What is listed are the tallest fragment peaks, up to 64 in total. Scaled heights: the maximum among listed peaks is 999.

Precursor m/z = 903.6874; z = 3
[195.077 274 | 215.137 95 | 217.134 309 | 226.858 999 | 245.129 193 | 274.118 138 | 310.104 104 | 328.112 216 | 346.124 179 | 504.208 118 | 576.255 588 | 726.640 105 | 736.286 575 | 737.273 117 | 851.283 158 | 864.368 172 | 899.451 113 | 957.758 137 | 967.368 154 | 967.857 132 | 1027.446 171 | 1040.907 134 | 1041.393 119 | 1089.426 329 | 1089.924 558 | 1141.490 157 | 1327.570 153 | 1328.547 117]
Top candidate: ETDWPFC[Carbamidomethyl]SDEDWNYKC[Carbamidomethyl]PSGC[Carbamidomethyl]R - 0.99
Mods: carbamidomethylation on C7, carbamidomethylation on C16 and carbamidomethylation on C20
Formula: C115H157N31O40S3
Error: +1.4 ppm
Backbone bonds with an ion: 9 of 20
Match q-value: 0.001
From protein: Fibrinogen alpha chain (FGA, A0A3Q2HTG2)
Organism: Equus caballus
Residues whose order the peaks leave open: E1-D3, C7-D11, Y14-K15, P17-R21
Ions assigned: internal PF-CO 217.134 | internal PF 245.129 | b3-H2O+ 328.112 | b3+ 346.124 | y5+ 576.255 | y6+ 736.286 | y15++ 967.368 | y8+ 1027.446 | y16++ 1040.907 | y17++ 1089.426 | y17++ isotope 1089.924 | y9+ 1141.490 | y10+ 1327.570

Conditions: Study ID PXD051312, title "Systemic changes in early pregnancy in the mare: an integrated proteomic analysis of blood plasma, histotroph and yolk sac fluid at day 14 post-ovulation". The material is from Equus caballus. Conditions of this sample: health: non-pregnant; time: day 14 post-ovulation. Protease for the digest: trypsin. Tandem mass spectra were obtained by HCD.